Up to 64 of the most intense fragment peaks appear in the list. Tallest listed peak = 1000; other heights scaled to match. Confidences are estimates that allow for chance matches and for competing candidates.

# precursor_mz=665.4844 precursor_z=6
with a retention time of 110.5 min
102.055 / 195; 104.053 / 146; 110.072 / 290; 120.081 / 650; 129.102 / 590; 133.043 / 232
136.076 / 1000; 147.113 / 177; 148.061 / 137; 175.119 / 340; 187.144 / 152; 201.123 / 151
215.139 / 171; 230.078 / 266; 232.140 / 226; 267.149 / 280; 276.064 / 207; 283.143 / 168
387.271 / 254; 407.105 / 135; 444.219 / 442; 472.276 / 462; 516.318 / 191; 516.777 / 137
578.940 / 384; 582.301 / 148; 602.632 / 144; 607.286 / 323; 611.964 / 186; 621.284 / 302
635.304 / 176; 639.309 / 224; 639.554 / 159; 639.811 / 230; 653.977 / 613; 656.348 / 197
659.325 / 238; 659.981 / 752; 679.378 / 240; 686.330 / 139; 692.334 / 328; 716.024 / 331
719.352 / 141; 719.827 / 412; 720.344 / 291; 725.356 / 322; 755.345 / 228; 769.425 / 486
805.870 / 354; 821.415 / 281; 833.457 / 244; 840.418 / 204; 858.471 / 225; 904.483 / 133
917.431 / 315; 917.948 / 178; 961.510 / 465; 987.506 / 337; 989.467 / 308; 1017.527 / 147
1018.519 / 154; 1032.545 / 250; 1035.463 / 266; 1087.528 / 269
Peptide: unassigned
Precursor neutral mass: 3986.863 Da

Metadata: Taxonomy: Mus musculus. Experimental condition: genotype: wild type; material: kidney; extract: integral membrane fraction (carbonate-extracted); time: adult. Protease for the digest: trypsin.